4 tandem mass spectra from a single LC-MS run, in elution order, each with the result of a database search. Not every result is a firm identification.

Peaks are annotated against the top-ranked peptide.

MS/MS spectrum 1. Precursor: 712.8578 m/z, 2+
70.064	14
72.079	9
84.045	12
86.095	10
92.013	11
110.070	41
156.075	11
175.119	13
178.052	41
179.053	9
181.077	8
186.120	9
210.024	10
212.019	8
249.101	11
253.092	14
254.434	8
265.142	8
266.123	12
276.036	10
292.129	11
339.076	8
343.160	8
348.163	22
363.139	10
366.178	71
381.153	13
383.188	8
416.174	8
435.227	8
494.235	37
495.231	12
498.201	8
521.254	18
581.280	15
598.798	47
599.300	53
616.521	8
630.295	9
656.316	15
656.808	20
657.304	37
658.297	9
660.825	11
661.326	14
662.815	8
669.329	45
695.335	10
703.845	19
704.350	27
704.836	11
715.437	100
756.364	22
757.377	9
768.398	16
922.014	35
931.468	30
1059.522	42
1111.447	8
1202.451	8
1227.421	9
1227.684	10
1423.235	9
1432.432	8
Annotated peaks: 175.119: y1 +R; 669.329: y5; 768.398: y6 +V; 931.468: y7 +Y; 1059.522: y8 +Q; 598.798: y9++ +H; 656.316: y10++ +D; 366.178: b3 +IDH; 494.235: b4 +Q; 657.304: b5 +Y; 756.364: b6 +V; 348.163: b3-H2O; 703.845: p-H2O++; 704.350: p-NH3++; 253.092: int DH; 266.123: int HQ; 292.129: int QY; 381.153: int DHQ; 70.064: imm(P); 72.079: imm(V); 84.045: imm(Q-NH3); 86.095: imm(L/I); 110.070: imm(H); 599.300: y9++ isotope
Call: IDHQYVPYAYR
Est. probability: 0.99

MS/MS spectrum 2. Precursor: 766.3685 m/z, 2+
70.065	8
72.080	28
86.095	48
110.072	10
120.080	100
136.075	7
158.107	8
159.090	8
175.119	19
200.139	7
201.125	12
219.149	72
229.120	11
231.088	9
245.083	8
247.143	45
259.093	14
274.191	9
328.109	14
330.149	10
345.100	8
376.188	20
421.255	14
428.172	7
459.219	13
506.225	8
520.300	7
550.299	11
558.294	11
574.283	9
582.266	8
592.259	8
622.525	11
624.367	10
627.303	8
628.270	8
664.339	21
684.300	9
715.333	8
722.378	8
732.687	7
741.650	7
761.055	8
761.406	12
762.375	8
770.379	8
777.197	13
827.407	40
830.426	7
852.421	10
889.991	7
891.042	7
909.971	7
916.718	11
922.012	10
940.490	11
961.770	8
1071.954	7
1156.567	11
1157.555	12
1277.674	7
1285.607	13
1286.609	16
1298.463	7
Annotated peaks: 175.119: y1 +R; 274.191: y2 +V; 421.255: y3 +F; 550.299: y4 +E; 664.339: y5 +N; 827.407: y6 +Y; 940.490: y7 +I; 1156.567: y9 +ES; 1285.607: y10 +E; 247.143: b2 +FV; 376.188: b3 +E; 592.259: b5 +ES; 219.149: a2; 201.125: int SI; 229.120: int VE; 259.093: int EE; 72.080: imm(V); 86.095: imm(L/I); 120.080: imm(F); 136.075: imm(Y); 1286.609: y10 isotope
Call: FVEESIYNEFVR
Est. probability: 0.99

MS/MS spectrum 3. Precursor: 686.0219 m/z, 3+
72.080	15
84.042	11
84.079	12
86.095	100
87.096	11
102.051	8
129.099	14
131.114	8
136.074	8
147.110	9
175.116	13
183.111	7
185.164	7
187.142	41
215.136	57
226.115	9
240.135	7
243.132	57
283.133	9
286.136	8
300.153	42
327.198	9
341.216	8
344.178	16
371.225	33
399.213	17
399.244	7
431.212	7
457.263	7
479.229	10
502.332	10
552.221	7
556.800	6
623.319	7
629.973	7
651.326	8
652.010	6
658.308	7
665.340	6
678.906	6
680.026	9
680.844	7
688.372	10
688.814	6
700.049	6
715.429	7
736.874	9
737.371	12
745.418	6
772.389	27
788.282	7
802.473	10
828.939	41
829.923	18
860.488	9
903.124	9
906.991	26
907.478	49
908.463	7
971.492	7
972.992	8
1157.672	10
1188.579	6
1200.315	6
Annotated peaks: 175.116: y1 +R; 502.332: y4 +TLI; 745.418: y6 +QD; 908.463: y7 +Y; 736.874: y12++; 772.389: y13++ +A; 828.939: y14++ +L; 906.991: y16++ +GV; 971.492: y17++ +E; 243.132: b2 +LE; 300.153: b3 +G; 399.213: b4 +V; 215.136: a2; 371.225: a4; 680.026: p-NH3+++; 286.136: int EGV; 341.216: int GVLA; 72.080: imm(V); 86.095: imm(L/I); 136.074: imm(Y); 737.371: y12++ isotope
Call: LEGVLAEVAQHYQDTLIR via the M+1 peak
Est. probability: 0.50
Could also be: another sequence or form, 0.50

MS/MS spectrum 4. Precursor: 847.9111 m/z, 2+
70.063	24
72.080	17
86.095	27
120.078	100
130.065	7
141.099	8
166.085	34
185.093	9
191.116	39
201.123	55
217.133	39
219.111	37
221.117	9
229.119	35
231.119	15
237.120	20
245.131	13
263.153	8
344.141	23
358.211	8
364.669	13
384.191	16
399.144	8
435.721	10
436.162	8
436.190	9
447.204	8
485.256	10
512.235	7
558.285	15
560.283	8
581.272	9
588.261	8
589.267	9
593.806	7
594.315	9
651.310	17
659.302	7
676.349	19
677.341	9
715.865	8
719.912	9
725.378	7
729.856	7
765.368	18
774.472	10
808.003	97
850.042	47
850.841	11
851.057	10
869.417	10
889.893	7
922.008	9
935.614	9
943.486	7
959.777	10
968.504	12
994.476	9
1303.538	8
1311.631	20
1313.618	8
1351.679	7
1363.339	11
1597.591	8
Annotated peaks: 166.085: y1 +F; 237.120: y2 +A; 384.191: y3 +F; 994.476: y8; 1351.679: y11 +PFL; 676.349: y11++; 229.119: b2 +DL; 344.141: b3 +D; 588.261: b5 +PF; 1311.631: b11; 729.856: b12++ +F; 765.368: b13++ +A; 219.111: y2-H2O; 201.123: a2; 358.211: int PFL; 399.144: int C(+57.02)TH; 70.063: imm(P); 72.080: imm(V); 86.095: imm(L/I); 120.078: imm(F)
Call: DLDPFLC(+57.02)THLVFAF
Est. probability: 0.99

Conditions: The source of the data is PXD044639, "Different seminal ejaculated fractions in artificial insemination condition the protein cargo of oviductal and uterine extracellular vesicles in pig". In terms of species, the sample is from Sus scrofa domesticus. Sows were inseminated with one of three cumulative boar ejaculate fractions (F1 sperm-rich fraction; F2 F1 plus intermediate fraction; F3 F2 plus post-sperm-rich fraction) or left non-inseminated as controls, with five sows per group. Six days later, extracellular vesicles were isolated from oviductal and uterine flushings and their protein cargo was profiled. These runs appear to be oviductal samples, with the four groups coded A–D. Oviductal flushing EVs isolated by serial ultracentrifugation; in-solution trypsin digestion with ProteaseMax, DTT/IAA; AdvanceBio Peptide Mapping C18 column, 0–40% acetonitrile gradient; Agilent 6550 Q-TOF, positive ESI, auto MS/MS. Sample conditions: strain: Large White x Landrace crossbred sows; time: day 6 after onset of estrus or insemination; method: Agilent 6550 Q-TOF, reversed-phase C18, positive ESI, auto MS/MS. The proteins underwent trypsin digestion. Fragmentation was carried out by CID.